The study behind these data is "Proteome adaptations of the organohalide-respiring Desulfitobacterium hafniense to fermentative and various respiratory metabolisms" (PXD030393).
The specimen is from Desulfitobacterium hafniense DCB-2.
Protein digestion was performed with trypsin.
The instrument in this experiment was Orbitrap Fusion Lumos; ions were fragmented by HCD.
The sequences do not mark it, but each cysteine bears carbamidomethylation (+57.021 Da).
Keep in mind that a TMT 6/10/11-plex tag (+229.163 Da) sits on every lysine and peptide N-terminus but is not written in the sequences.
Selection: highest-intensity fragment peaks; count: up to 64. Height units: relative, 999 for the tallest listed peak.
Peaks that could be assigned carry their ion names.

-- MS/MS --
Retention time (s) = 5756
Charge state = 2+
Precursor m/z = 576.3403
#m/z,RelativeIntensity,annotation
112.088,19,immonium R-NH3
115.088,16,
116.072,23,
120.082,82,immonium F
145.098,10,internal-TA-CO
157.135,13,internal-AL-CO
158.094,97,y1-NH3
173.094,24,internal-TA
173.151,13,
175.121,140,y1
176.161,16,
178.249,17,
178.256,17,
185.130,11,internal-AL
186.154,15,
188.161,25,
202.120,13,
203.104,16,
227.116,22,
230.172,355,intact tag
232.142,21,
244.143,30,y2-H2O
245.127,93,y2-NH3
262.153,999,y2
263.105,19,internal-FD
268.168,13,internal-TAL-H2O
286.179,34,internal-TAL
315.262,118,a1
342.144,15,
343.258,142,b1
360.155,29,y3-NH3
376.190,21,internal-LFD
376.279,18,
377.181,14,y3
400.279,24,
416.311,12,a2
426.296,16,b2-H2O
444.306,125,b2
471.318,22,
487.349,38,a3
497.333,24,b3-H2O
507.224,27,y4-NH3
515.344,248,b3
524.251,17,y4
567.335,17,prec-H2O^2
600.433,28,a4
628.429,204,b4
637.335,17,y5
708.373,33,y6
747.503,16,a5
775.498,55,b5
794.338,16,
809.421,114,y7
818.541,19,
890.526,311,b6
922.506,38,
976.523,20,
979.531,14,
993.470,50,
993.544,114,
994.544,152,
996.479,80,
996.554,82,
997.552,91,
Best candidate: ITALFDSR, probability 99%
Modified residues: only the fixed ones; Elemental formula: C49[13C]4H87N12[15N]O15; Calculated mass: 1150.6549 Da; Explained intensity: 79%; Cleavages seen: 7 of 7; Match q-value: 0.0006; Organism: Desulfitobacterium hafniense; Order not shown by the fragments: none